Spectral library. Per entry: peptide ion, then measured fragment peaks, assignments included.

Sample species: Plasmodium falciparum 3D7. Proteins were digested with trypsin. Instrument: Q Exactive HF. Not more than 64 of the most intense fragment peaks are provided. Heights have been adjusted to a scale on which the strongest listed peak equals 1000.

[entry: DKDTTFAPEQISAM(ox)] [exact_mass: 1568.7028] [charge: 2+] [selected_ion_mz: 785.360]
m/z,height,label
120.080,105,immonium F
129.102,238,
130.064,81,
136.075,292,
155.081,95,
159.091,404,
166.053,1000,y1
175.118,330,
201.123,65,
202.082,73,
216.098,69,
219.149,114,
226.120,72,b2-H2O
228.135,93,
233.128,69,
237.089,351,y2
240.133,64,
244.126,107,b2
247.142,69,
251.067,478,
253.175,88,
256.143,59,
302.142,64,
324.120,85,y3
355.162,435,PEQ internal
359.158,80,b3
369.188,81,
522.229,255,
539.273,86,
555.272,79,PEQIS internal
581.337,232,
666.195,68,
761.356,62,b7-H2O
768.356,87,
779.356,78,b7
789.569,73,
791.359,91,y7
862.405,233,y8
886.057,69,
999.484,75,
1215.672,69,
END
Estimated confidence: almost certain

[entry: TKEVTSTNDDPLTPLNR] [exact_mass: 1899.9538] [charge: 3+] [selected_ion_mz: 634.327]
m/z,height,label
120.080,136,
129.094,31,
129.102,510,
136.075,54,
147.113,34,
175.119,168,y1
183.149,200,PL-CO internal
185.092,137,DP-CO internal
186.123,126,
189.087,39,TS internal
195.076,50,
200.140,35,LN-CO internal
201.124,55,VT internal
211.144,178,PL internal
213.087,180,DP internal
221.128,39,
225.214,30,
228.135,40,LN internal
230.149,116,b2
240.134,33,
250.153,161,y4++
262.150,160,
272.134,40,y2-NH3
291.671,50,y5-H2O++
312.191,146,PLT internal
342.129,54,
345.103,41,NDD internal
359.195,49,b3
375.201,52,
385.209,75,
391.194,125,
396.739,49,y7-H2O++
402.244,59,y3
402.911,47,
446.147,39,
456.171,49,
458.259,133,b4
482.271,115,y4-NH3
499.298,1000,y4
499.867,28,
500.723,144,
514.194,32,
550.262,60,
556.321,136,
582.332,37,y5-H2O
593.777,161,
600.347,603,y5
608.171,39,
643.280,153,
650.322,56,
713.432,235,y6
723.851,34,
744.378,34,
758.317,40,
792.466,69,y7-H2O
810.480,465,y7
815.326,185,
942.665,35,
977.453,53,
1000.453,141,
1091.484,187,b10
1186.536,55,
1259.747,41,
1415.322,35,
END
Estimated confidence: almost certain